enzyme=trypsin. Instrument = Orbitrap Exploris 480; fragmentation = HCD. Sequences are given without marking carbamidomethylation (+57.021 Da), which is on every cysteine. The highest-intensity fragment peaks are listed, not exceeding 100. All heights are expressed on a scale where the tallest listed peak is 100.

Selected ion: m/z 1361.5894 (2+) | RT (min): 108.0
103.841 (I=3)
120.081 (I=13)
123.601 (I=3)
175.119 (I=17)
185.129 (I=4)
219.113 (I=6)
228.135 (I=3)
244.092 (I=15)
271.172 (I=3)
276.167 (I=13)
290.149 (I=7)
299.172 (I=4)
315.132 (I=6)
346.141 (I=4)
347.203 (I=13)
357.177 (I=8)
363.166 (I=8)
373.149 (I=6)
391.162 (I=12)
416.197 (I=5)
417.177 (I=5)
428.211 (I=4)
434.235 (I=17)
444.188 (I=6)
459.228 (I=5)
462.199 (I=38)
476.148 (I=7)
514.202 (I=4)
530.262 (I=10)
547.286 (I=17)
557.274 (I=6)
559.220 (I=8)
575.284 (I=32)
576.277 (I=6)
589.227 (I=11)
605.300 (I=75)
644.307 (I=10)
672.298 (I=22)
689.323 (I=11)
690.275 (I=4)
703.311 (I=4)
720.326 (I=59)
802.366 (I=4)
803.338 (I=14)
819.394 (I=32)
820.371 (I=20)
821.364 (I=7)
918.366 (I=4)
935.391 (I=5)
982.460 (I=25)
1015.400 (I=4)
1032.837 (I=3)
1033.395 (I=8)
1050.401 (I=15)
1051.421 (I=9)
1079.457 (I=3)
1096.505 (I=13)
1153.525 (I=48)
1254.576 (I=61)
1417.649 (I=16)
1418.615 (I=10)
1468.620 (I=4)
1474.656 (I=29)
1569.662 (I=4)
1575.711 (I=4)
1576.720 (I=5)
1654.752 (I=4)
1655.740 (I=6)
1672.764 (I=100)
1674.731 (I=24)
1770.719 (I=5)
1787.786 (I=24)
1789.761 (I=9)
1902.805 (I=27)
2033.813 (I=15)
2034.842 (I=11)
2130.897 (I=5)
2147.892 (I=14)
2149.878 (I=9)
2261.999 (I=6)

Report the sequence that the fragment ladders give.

The neutral mass is 2721.164 Da for the 2+ precursor at m/z 1361.5894.

The y series goes from the C-terminus, and its starting value is water plus a proton (19.018):
y1 175.119: +156.101 = R
y2 276.167: +101.048 = T
y3 347.203: +71.036 = A
y4 434.235: +87.032 = S
y6 605.300: +171.065 = possibly G + N (order not shown)
y7 720.326: +115.026 = D
y8 819.394: +99.068 = V
y9 982.460: +163.066 = Y
y10 1096.505: +114.045 = N
y11 1153.525: +57.020 = G
y12 1254.576: +101.051 = T
y13 1417.649: +163.073 = Y
y14 1474.656: +57.007 = G
y15 1575.711: +101.055 = T
y16 1672.764: +97.053 = P
y17 1787.786: +115.022 = D
y18 1902.805: +115.019 = D
y20 2147.892: +245.087 = possibly M + N (order not shown)
MH+ minus the last y ion: 574.28 = a stretch that the mass alone does not identify

b ladder as read from the N-terminus, with a proton (1.007) as the base:
b ion 244.092: +243.085 = possibly D + Q, or E + N, or G + W (order not shown)
b ion 391.162: +147.070 = F
b ion 462.199: +71.037 = A
b ion 575.284: +113.085 = L/I
b ion 689.323: +114.039 = N
b ion 820.371: +131.048 = M
b ion 935.391: +115.020 = D
b ion 1468.620: +533.229 = a stretch that the mass alone does not identify
b ion 1569.662: +101.042 = T

That gives (243.085 Da)FALNMDDPTGYTGNYVD(171.065 Da)SATR; these steps do not settle the rest. L stands for leucine or isoleucine, which have the same mass.

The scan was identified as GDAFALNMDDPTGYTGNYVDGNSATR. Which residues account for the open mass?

- GDA: calculated 243.086, observed 243.085
- GN: calculated 171.064, observed 171.065
Peptide mass: 2721.161 Da (calculated).

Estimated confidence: near certain, 99%
Peak annotations:
m/z 175.119: y1
m/z 276.167: y2
m/z 347.203: y3
m/z 434.235: y4
m/z 605.300: y6
m/z 720.326: y7
m/z 819.394: y8
m/z 982.460: y9
m/z 1096.505: y10
m/z 1153.525: y11
m/z 1254.576: y12
m/z 1417.649: y13
m/z 1474.656: y14
m/z 1575.711: y15
m/z 1672.764: y16
m/z 1787.786: y17
m/z 1902.805: y18
m/z 2147.892: y20
m/z 244.092: b3
m/z 391.162: b4
m/z 462.199: b5
m/z 575.284: b6
m/z 689.323: b7
m/z 820.371: b8
m/z 935.391: b9
m/z 1468.620: b14
m/z 1569.662: b15
m/z 530.262: y5-H2O
m/z 703.311: y7-NH3
m/z 1654.752: y16-H2O
m/z 1655.740: y16-NH3
m/z 2130.897: y20-NH3
m/z 373.149: b4-H2O
m/z 444.188: b5-H2O
m/z 557.274: b6-H2O
m/z 672.298: b7-NH3
m/z 802.366: b8-H2O
m/z 803.338: b8-NH3
m/z 918.366: b9-NH3
m/z 1033.395: b10-NH3
m/z 363.166: a4
m/z 547.286: a6
m/z 185.129: internal-AL
m/z 219.113: internal-AF
m/z 228.135: internal-LN
m/z 290.149: internal-AFA
m/z 299.172: internal-ALN
m/z 476.148: internal-NMDD
m/z 120.081: F immonium
m/z 1576.720: y15 iso1